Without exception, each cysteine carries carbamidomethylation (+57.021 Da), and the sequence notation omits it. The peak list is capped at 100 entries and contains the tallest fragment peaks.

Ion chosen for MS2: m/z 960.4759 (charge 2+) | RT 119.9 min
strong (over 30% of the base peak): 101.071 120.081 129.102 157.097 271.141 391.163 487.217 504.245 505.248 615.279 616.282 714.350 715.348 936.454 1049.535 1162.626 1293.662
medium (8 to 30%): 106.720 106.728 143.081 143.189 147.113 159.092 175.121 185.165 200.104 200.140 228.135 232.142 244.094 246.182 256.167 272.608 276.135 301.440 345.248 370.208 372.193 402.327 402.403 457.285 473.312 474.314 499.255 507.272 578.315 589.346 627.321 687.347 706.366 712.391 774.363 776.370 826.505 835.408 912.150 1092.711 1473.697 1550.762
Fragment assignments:
mz,ion
175.121,y1
232.142,y2
507.272,y4
578.315,y5
706.366,y6
835.408,y7
936.454,y8
1049.535,y9
1162.626,y10
1293.662,y11
1550.762,y13
143.081,b2
271.141,b3
370.208,b4
499.255,b5
627.321,b6
101.071,immonium Q
120.081,immonium F
Top candidate: AAQVEQMLLTEQAQFGR
Reliability: very likely
Alternative assignments: none
Mods: none | Calculated monoisotopic mass: 1918.9571 Da | Precursor mass error: -10.3 ppm | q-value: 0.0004 | Neutral mass: 1918.937 Da | Residues whose order the peaks leave open: Q14-F15

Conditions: The sample originates from Sus scrofa domesticus. Proteolysis was carried out with trypsin. Setup: Q Exactive HF, HCD.